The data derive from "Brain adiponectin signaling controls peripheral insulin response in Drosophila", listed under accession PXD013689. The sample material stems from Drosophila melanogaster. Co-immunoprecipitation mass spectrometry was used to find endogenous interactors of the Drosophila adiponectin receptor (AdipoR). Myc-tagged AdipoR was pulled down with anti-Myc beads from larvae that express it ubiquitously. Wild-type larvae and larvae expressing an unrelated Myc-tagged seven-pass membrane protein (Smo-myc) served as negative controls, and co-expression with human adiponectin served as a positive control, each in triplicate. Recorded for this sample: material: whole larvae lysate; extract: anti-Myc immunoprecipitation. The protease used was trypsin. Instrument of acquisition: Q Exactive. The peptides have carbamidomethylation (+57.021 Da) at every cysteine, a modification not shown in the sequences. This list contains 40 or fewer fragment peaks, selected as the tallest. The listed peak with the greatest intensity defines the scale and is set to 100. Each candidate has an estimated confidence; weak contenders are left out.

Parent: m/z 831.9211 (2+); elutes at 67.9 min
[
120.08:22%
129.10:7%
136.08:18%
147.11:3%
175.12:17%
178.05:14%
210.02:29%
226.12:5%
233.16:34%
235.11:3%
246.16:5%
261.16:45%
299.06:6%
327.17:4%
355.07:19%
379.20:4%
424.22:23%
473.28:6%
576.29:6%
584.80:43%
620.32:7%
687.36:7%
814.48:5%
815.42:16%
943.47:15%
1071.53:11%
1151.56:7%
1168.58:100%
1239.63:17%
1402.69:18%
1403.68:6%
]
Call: FIYAPQQQQQQQR (0.99)
Precursor mass error: +0.1 ppm | Backbone bonds with an ion: 8 of 12 | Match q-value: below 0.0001 | Protein match: Receptor expression enhancing protein A, isoform I (ReepA, A0A0B4JCU3) | Location: 50-62 | Order taken from the database: F1-I2
Explained peaks:
- 120.08: immonium F
- 136.08: immonium Y
- 175.12: y1
- 226.12: internal-PQ
- 233.16: a2
- 235.11: internal-YA
- 261.16: b2
- 424.22: b3
- 576.29: y9-NH3^2+
- 584.80: y9^2+
- 620.32: y10^2+
- 687.36: y5
- 815.42: y6
- 943.47: y7
- 1071.53: y8
- 1151.56: y9-NH3
- 1168.58: y9
- 1239.63: y10
- 1402.69: y11